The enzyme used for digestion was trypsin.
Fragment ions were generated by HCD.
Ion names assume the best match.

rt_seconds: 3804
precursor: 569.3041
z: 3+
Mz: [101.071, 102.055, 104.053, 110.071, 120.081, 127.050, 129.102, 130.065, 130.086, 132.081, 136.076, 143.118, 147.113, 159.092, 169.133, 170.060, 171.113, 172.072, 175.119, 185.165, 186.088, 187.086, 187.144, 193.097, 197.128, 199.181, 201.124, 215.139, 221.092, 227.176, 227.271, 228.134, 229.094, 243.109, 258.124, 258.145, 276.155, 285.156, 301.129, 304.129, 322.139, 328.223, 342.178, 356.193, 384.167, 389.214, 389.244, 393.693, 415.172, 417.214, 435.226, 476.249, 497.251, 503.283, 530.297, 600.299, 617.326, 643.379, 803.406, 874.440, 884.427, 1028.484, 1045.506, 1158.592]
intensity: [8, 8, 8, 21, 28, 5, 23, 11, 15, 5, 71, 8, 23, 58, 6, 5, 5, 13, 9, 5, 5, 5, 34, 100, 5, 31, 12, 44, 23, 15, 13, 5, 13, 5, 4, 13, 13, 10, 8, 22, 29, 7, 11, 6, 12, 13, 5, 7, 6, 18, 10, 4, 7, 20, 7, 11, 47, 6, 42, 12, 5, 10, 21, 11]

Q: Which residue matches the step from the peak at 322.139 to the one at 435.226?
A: A residue mass of 113.084, that of leucine or isoleucine (L/I), matches the observed gap of 113.087.

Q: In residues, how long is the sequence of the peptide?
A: A total of 15 residues.

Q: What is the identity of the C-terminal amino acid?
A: Lysine [K].

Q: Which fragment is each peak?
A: 147.113: y1, 276.155: y2, 389.244: y3, 503.283: y4, 617.326: y5, 803.406: y6, 874.440: y7, 1045.506: y9, 1158.592: y10, 221.092: b2, 322.139: b3, 435.226: b4, 129.102: y1-18, 130.086: y1-17, 258.145: y2-18, 600.299: y5-17, 393.693: y6-17^2, 1028.484: y9-17, 304.129: b3-18, 417.214: b4-18, 530.297: b5-18, 643.379: b6-18, 193.097: a2, 143.118: internal-LG-28, 171.113: internal-LG, 172.072: internal-GN, 186.088: internal-NA, 187.144: internal-TL-28, 197.128: internal-TL-18, 199.181: internal-LI-28, 215.139: internal-TL, 227.176: internal-LI, 228.134: internal-NL, 229.094: internal-NN, 243.109: internal-GNA, 258.124: internal-AW, 285.156: internal-LGN, 301.129: internal-WN, 328.223: internal-TLI, 342.178: internal-NNL, 356.193: internal-LGNA, 415.172: internal-WNN, 102.055: imm. E, 136.076: imm. Y, 159.092: imm. W

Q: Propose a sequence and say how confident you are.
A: GYTLILGNAWNNLEK [99%]

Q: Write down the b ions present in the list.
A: b2, b3 and b4.